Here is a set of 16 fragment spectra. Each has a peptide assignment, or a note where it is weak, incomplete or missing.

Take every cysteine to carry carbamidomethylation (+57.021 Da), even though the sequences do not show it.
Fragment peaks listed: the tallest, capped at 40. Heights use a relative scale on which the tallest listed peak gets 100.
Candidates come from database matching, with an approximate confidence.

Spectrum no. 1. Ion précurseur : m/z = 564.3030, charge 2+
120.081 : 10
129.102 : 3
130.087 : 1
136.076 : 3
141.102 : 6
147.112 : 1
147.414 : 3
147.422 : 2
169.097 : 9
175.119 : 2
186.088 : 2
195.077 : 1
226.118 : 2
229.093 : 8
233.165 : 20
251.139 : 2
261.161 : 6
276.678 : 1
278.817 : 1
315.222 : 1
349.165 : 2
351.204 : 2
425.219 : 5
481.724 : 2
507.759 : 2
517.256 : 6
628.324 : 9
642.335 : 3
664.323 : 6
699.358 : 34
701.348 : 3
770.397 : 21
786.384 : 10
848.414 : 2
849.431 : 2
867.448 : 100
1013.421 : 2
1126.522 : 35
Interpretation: IFPAGPGHFGK (99%)
Explained peaks:
mz,ion
147.112,y1
351.204,y3
642.335,y6
699.358,y7
770.397,y8
867.448,y9
507.759,y10 2+
261.161,b2
129.102,y1-H2O
130.087,y1-NH3
233.165,a2
141.102,internal PA-CO
169.097,internal PA
226.118,internal PAG
349.165,internal GPGH
517.256,internal PAGPGH
120.081,Imm-F

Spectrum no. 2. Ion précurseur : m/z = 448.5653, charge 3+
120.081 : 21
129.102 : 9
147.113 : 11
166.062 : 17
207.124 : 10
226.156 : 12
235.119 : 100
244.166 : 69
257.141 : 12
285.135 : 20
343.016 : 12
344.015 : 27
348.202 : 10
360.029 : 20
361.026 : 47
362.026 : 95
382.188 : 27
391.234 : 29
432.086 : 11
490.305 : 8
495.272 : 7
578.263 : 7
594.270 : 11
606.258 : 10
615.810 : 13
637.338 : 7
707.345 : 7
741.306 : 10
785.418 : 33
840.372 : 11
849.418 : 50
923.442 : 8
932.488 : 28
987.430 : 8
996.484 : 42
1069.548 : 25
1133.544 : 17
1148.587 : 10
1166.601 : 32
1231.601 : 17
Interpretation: IPHFPDM(+15.99)VFPK (99%)
Explained peaks:
mz,ion
147.113,y1
244.166,y2
391.234,y3
490.305,y4
637.338,y5
849.418,y7
996.484,y8
1133.544,y9
348.202,b3
495.272,b4
707.345,b6
129.102,y1-H2O
226.156,y2-H2O
785.418,y7-CH4SO
932.488,y8-CH4SO
1069.548,y9-CH4SO
1166.601,y10-CH4SO
382.188,internal PHF
594.270,internal PHFPD
606.258,internal PDM(+15.99)VF
741.306,internal PHFPDM(+15.99)
120.081,Imm-F

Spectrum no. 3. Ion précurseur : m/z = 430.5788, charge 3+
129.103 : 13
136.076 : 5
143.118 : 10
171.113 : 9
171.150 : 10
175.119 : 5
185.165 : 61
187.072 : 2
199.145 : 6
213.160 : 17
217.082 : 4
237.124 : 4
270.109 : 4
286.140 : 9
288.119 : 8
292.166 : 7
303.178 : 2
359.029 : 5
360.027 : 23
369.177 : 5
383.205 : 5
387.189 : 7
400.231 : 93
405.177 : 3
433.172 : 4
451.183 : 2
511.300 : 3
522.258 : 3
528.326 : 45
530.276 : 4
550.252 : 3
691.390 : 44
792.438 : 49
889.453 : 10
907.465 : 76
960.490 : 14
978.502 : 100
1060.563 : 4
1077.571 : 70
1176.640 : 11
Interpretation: LVVADTYKPAGR (99%)
Explained peaks:
mz,ion
175.119,y1
303.178,y3
400.231,y4
528.326,y5
691.390,y6
792.438,y7
907.465,y8
978.502,y9
1077.571,y10
1176.640,y11
213.160,b2
383.205,y4-NH3
511.300,y5-NH3
889.453,y8-H2O
960.490,y9-H2O
185.165,a2
143.118,internal VA-CO
171.113,internal VA
171.150,internal VV-CO
187.072,internal AD
199.145,internal VV
217.082,internal DT
270.109,internal ADT-H2O
286.140,internal VAD
288.119,internal ADT
292.166,internal YK
387.189,internal VADT
451.183,internal ADTY
136.076,Imm-Y

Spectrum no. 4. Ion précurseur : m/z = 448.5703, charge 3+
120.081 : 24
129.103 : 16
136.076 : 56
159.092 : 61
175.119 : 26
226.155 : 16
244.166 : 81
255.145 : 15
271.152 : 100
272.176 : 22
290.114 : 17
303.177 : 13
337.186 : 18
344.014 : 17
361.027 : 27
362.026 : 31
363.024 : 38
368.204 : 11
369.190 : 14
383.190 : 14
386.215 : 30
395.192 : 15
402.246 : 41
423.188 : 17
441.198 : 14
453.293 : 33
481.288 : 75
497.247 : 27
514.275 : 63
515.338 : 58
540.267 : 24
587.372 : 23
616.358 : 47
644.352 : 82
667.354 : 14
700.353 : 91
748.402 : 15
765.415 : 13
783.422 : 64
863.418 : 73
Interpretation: RNPLYWQNPR (99%)
Explained peaks:
mz,ion
175.119,y1
272.176,y2
386.215,y3
514.275,y4
700.353,y5
863.418,y6
271.152,b2
368.204,b3
481.288,b4
644.352,b5
255.145,y2-NH3
369.190,y3-NH3
497.247,y4-NH3
453.293,a4
616.358,a5
136.076,Imm-Y
159.092,Imm-W

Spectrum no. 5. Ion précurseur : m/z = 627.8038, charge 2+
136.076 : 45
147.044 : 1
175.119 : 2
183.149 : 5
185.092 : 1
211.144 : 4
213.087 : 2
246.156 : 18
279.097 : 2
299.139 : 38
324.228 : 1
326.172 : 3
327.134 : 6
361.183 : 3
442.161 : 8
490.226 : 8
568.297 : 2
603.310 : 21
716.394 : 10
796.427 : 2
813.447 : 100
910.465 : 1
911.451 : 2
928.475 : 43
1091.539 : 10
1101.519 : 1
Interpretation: YYDPIIEDAR (99%)
Explained peaks:
mz,ion
175.119,y1
246.156,y2
361.183,y3
490.226,y4
603.310,y5
716.394,y6
813.447,y7
928.475,y8
1091.539,y9
327.134,b2
442.161,b3
796.427,y7-NH3
910.465,y8-H2O
911.451,y8-NH3
299.139,a2
183.149,internal PI-CO
185.092,internal DP-CO
211.144,internal PI
213.087,internal DP
279.097,internal YD
324.228,internal PII
326.172,internal DPI
568.297,internal PIIED
136.076,Imm-Y

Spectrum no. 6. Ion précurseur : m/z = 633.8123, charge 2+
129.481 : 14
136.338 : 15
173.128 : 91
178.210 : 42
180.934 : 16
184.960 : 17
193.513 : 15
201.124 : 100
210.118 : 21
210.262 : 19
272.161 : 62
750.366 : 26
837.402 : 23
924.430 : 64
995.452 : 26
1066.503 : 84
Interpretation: SLAASSTAAASSDK (90%)
Explained peaks:
mz,ion
750.366,y8
837.402,y9
924.430,y10
1066.503,y12
201.124,b2
272.161,b3
173.128,a2

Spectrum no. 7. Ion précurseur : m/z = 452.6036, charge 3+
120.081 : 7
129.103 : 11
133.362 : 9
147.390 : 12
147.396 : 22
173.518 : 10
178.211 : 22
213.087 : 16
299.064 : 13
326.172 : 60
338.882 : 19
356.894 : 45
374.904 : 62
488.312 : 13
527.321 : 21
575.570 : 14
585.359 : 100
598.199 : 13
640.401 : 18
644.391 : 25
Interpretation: GKVELLMPDILK (90%)
Explained peaks:
mz,ion
488.312,y4
585.359,y5
527.321,b5
640.401,b6
129.103,y1-H2O
326.172,internal PDI

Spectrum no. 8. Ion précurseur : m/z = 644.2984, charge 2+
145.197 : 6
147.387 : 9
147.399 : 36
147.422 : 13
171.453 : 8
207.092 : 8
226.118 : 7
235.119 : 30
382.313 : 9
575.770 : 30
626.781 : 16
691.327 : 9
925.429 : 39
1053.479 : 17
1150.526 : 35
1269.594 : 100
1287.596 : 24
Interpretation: HPQYACLNER (90%)
Explained peaks:
mz,ion
691.327,y5
925.429,y7
1053.479,y8
1150.526,y9
575.770,y9 2+
235.119,b2
1287.596,precursor
226.118,internal PQ

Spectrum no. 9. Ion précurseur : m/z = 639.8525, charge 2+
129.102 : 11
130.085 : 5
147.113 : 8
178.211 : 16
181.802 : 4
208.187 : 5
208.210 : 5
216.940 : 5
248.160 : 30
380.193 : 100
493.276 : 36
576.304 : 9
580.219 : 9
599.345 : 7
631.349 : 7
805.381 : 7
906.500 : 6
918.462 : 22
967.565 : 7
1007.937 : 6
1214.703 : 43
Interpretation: KPM(+15.99)TTTELLTK (99%)
Explained peaks:
mz,ion
147.113,y1
248.160,y2
805.381,b7
918.462,b8
129.102,y1-H2O
130.085,y1-NH3

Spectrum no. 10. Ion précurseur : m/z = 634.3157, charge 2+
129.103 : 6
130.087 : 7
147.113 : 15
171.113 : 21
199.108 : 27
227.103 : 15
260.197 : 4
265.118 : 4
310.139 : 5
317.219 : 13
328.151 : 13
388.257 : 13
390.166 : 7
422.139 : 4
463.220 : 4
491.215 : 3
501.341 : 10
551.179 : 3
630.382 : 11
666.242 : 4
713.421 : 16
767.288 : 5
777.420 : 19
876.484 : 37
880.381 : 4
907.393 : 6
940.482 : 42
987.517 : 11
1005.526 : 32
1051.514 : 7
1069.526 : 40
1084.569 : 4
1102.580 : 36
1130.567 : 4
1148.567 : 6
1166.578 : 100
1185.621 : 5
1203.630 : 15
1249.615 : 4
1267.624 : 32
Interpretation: TPEYM(+15.99)ELAGIK (99%)
Explained peaks:
mz,ion
147.113,y1
260.197,y2
317.219,y3
388.257,y4
501.341,y5
630.382,y6
777.420,y7
940.482,y8
1069.526,y9
1166.578,y10
199.108,b2
328.151,b3
491.215,b4
767.288,b6
880.381,b7
129.103,y1-H2O
130.087,y1-NH3
713.421,y7-CH4SO
876.484,y8-CH4SO
1005.526,y9-CH4SO
1051.514,y9-H2O
1102.580,y10-CH4SO
1148.567,y10-H2O
310.139,b3-H2O
171.113,a2
463.220,a4
1267.624,precursor
227.103,internal PE
390.166,internal PEY
666.242,internal PEYM(+15.99)E

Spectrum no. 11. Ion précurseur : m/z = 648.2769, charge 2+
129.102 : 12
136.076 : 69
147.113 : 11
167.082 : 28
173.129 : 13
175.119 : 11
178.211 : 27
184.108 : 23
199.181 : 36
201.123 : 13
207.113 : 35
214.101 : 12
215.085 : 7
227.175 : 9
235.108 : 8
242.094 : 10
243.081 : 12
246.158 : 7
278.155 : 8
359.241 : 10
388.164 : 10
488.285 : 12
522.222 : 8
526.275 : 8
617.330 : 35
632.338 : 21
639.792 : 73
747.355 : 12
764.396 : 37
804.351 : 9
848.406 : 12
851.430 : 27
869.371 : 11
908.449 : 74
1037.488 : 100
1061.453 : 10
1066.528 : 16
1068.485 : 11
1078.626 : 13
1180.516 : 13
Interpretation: YAQEM(+15.99)MTFMK (60%) / YAQEMM(+15.99)TFMK (40%)
These differ only in where the modification sits.
Explained peaks, assuming the first:
mz,ion
147.113,y1
278.155,y2
526.275,y4
804.351,y6
1061.453,y8
235.108,b2
129.102,y1-H2O
522.222,y8-H2O 2+
1068.485,y9-CH4SO
207.113,a2
136.076,Imm-Y

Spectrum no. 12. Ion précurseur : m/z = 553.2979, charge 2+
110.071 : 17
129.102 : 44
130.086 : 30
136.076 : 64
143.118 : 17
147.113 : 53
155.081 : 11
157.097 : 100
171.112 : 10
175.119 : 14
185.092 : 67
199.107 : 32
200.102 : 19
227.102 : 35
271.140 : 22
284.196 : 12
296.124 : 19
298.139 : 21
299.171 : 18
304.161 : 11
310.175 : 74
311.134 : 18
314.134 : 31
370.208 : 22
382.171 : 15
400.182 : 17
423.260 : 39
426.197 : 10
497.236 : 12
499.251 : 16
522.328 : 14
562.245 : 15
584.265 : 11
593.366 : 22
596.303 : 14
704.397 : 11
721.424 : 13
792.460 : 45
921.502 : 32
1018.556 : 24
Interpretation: SPEAQAVIYK (99%)
Explained peaks:
mz,ion
147.113,y1
310.175,y2
423.260,y3
522.328,y4
593.366,y5
721.424,y6
792.460,y7
921.502,y8
1018.556,y9
185.092,b2
314.134,b3
584.265,b6
129.102,y1-H2O
130.086,y1-NH3
704.397,y6-NH3
296.124,b3-H2O
157.097,a2
143.118,internal AV-CO
171.112,internal AV
199.107,internal PE-CO
200.102,internal AQ
227.102,internal PE
271.140,internal AQA
284.196,internal AVI
298.139,internal PEA
299.171,internal QAV
370.208,internal AQAV
400.182,internal EAQA
426.197,internal PEAQ
497.236,internal PEAQA
596.303,internal PEAQAV
136.076,Imm-Y

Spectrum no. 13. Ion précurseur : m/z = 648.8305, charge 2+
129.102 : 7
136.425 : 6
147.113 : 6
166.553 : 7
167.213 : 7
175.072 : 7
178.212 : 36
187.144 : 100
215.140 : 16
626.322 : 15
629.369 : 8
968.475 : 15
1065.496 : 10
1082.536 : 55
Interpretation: TLNDLNNHLDK (90%)
Explained peaks:
mz,ion
147.113,y1
626.322,y5
968.475,y8
1082.536,y9
215.140,b2
129.102,y1-H2O
1065.496,y9-NH3
187.144,a2

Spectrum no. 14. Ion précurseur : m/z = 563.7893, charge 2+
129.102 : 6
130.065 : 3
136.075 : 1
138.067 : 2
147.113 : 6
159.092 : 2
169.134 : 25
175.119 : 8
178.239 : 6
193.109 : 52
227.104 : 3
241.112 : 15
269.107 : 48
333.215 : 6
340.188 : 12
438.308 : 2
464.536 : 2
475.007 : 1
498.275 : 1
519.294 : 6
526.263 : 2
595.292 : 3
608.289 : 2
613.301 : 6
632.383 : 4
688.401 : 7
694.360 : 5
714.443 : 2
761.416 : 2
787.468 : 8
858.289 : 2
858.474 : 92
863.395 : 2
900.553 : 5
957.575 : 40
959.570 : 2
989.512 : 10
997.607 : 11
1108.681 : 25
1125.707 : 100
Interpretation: HMPELWSVK (99%)
Explained peaks:
mz,ion
147.113,y1
333.215,y3
519.294,y4
632.383,y5
761.416,y6
858.474,y7
989.512,y8
269.107,b2
608.289,b5
129.102,y1-H2O
863.395,b7-H2O
241.112,a2
340.188,internal PEL
526.263,internal PELW
613.301,internal PELWS
159.092,Imm-W

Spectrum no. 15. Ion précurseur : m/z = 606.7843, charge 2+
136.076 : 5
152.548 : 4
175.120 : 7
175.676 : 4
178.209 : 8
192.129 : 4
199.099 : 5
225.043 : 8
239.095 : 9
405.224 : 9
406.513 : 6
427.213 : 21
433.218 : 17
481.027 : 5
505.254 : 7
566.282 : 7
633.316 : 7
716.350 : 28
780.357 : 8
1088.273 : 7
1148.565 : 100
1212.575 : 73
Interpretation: (-17.03)-QLAHM(+15.99)QGLCR (90%)
Explained peaks:
mz,ion
175.120,y1
505.254,y4
633.316,y5
780.357,y6
433.218,b4
716.350,y6-CH4SO
405.224,a4

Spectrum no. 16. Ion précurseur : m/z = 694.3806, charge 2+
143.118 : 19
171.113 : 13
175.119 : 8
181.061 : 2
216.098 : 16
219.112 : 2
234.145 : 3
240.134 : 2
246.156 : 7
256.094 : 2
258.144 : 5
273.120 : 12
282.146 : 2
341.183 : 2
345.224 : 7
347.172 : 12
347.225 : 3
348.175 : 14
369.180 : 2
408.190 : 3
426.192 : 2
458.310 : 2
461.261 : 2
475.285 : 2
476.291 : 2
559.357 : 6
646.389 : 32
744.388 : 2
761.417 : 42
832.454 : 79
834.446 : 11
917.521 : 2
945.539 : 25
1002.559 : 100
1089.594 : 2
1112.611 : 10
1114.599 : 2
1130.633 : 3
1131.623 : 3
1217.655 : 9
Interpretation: GISQGLADSTIVAR (99%)
Explained peaks:
mz,ion
175.119,y1
246.156,y2
345.224,y3
458.310,y4
559.357,y5
646.389,y6
761.417,y7
832.454,y8
945.539,y9
1002.559,y10
1217.655,y12
171.113,b2
258.144,b3
744.388,y7-NH3
1112.611,y11-H2O
240.134,b3-H2O
369.180,b4-NH3
143.118,a2
216.098,internal SQ
273.120,internal SQG

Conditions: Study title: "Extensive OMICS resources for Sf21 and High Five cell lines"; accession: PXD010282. Species listed for the study: Spodoptera frugiperda and Trichoplusia ni. Protein digestion was performed with trypsin. Charge deconvolution was applied to those fragments whose charge was readable.